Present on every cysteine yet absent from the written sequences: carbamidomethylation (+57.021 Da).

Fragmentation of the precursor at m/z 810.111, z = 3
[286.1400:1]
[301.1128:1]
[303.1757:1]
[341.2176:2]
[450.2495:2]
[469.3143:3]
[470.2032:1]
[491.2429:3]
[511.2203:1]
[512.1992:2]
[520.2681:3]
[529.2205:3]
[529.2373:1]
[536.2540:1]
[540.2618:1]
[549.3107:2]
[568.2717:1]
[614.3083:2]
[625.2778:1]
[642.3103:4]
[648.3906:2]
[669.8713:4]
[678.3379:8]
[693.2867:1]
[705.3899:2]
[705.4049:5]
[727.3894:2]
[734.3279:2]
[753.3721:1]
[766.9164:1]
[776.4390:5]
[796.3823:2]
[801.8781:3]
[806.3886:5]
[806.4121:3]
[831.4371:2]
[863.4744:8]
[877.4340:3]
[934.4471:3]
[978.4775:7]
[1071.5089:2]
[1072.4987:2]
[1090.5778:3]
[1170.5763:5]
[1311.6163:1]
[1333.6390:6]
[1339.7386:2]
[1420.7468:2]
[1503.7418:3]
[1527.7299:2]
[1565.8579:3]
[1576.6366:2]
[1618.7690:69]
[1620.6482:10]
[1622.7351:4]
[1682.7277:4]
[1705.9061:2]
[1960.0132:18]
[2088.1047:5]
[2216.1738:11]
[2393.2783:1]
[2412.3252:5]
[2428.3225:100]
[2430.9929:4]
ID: VLGAKPLEAEKSDNLSAGVVFQR
Confidence in the match: 0.99
Formula: C107H178N30O34
Monoisotopic mass: 2427.3122 Da
Bonds covered: 12 of 22
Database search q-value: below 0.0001
Organism: Caulobacter vibrioides
Precursor neutral mass: 2427.311 Da
Order taken from the database: V1-L2, G3-A4, P6-E10, K11-D13, N14-L15, Q22-R23
Explained peaks: 303.18 y2, 341.22 b4, 450.25 y3, 469.31 b5, 549.31 y4, 648.39 y5, 669.87 b13++, 705.40 y6, 776.44 y7, 863.47 y8, 1420.75 y13, 1565.86 b15, 1705.91 b17-H2O, 1960.01 y18, 2088.10 y19, 2216.17 y21, 2428.32 precursor

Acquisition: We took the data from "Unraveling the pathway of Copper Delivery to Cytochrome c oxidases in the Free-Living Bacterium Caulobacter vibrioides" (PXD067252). Species of origin: Caulobacter vibrioides NA1000. Sample conditions: strain: NA1000; material: whole cells. The proteins underwent trypsin digestion. Acquired on timsTOF Pro.